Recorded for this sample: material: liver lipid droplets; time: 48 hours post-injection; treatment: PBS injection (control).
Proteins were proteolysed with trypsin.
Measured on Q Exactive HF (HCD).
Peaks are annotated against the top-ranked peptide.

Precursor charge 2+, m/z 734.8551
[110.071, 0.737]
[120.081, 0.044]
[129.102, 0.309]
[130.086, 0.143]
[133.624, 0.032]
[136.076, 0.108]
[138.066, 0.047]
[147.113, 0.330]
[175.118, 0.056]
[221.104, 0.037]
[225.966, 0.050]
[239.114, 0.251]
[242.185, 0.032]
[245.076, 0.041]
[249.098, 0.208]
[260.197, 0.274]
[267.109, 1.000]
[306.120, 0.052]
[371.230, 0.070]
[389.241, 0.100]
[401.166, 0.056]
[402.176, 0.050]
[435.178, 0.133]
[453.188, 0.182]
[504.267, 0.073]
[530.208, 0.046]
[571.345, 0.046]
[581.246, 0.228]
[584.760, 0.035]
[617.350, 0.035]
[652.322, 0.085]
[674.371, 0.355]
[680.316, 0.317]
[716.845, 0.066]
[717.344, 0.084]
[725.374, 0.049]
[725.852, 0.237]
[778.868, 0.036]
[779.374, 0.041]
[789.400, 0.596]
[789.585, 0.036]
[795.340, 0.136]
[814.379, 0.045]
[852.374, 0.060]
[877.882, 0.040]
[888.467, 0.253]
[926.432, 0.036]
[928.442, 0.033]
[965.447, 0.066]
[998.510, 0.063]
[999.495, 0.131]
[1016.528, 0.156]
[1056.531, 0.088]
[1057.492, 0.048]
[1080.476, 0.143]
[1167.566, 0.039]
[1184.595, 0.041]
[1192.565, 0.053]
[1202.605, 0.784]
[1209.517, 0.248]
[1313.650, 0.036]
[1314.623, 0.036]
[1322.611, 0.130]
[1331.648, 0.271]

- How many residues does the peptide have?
  Peptide length = 12 residues.

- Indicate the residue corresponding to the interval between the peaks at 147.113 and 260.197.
  The gap equals 113.084 and corresponds to leucine or isoleucine (L/I), which has a residue mass of 113.084.

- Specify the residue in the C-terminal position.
  K, that is, lysine.

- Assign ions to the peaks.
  {"y1": 147.113, "y2": 260.197, "y3": 389.241, "y4": 504.267, "y5": 617.350, "y6": 674.371, "y7": 789.400, "y8": 888.467, "y9": 1016.528, "y10": 1202.605, "y11": 1331.648, "b2": 267.109, "b3": 453.188, "b4": 581.246, "b5": 680.316, "b6": 795.340, "b8": 965.447, "b9": 1080.476, "b10": 1209.517, "b11": 1322.611, "y1-H2O": 129.102, "y1-NH3": 130.086, "y2-H2O": 242.185, "y3-H2O": 371.230, "y9-H2O": 998.510, "y9-NH3": 999.495, "y10-H2O": 1184.595, "y11-NH3": 1314.623, "b2-H2O": 249.098, "b3-H2O": 435.178, "a2": 239.114, "a5": 652.322, "precursor-H2O++": 725.852, "internal-DE": 245.076, "internal-N[+0.9840]GLD": 401.166, "H immonium": 110.071}

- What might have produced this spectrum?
  HEWQVN[+0.9840]GLDELK [99%]